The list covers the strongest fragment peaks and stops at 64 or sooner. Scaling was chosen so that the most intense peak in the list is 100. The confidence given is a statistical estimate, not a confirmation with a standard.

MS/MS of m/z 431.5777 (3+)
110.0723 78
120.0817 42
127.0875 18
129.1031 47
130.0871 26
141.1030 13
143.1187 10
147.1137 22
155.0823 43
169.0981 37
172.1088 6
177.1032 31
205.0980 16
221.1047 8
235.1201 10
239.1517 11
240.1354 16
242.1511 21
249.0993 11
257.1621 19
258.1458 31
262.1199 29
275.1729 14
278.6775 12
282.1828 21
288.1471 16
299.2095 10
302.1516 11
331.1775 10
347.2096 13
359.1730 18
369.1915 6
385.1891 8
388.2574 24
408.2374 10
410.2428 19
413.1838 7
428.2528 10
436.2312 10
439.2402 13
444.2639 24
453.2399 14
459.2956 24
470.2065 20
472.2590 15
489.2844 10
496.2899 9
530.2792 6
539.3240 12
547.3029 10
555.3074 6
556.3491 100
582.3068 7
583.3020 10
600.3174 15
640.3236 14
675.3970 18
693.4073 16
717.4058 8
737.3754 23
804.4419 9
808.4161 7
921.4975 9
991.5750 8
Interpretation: PGFGLQHPALQK (almost certain, 99%)
Formula: C60H93N17O15; Calculated mass: 1291.7037 Da; Precursor mass error: +5.8 ppm; Intensity explained: 78%; Backbone bonds with an ion: 10 of 11; From protein: Zinc finger and BTB domain-containing protein 39 (ZBTB39, O15060); Organism: Homo sapiens; Observed mass: 1291.711 Da; Order not shown by the fragments: P1-G2
Peak labels:
mz,ion
147.1137,y1
275.1729,y2
388.2574,y3
459.2956,y4
556.3491,y5
278.6775,y5(2+)
693.4073,y6
347.2096,y6(2+)
991.5750,y9
496.2899,y9(2+)
155.0823,b2
302.1516,b3
359.1730,b4
472.2590,b5
600.3174,b6
737.3754,b7
369.1915,b7(2+)
453.2399,b9(2+)
129.1031,y1-H2O
130.0871,y1-NH3
257.1621,y2-H2O
258.1458,y2-NH3
539.3240,y5-NH3
804.4419,y7-NH3
582.3068,b6-H2O
127.0875,a2
331.1775,a4
444.2639,a5
141.1030,internal PA-CO
169.0981,internal PA
177.1032,internal GF-CO
205.0980,internal GF
235.1201,internal HP
242.1511,internal LQ
262.1199,internal GFG
282.1828,internal PAL
410.2428,internal PALQ
436.2312,internal GLQH
110.0723,H immonium
120.0817,F immonium

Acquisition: The specimen is from Homo sapiens. Enzyme: trypsin. How were the ions fragmented? By HCD.